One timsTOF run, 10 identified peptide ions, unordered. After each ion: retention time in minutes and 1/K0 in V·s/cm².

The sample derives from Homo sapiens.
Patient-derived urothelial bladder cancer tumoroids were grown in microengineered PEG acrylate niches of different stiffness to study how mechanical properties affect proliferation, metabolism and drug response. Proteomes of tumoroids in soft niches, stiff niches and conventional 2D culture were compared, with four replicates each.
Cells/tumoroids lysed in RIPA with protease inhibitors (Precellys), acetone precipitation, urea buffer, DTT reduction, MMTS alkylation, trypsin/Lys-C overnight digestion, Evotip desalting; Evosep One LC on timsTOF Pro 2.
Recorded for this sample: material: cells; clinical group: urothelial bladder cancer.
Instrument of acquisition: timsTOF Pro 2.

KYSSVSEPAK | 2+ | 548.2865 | 5.9 min | 0.854
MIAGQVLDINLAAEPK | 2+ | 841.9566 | 35.4 min | 1.079
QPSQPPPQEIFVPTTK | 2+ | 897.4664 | 25.7 min | 1.059
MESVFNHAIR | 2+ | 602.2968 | 19.1 min | 0.881
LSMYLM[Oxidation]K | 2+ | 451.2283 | 20.6 min | 0.759
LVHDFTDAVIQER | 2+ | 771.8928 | 23.7 min | 0.991
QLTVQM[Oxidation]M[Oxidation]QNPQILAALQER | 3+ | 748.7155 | 32.5 min | 0.962
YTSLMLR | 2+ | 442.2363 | 22.1 min | 0.772
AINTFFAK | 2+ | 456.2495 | 25.1 min | 0.768
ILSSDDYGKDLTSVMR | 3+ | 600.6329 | 27.7 min | 0.862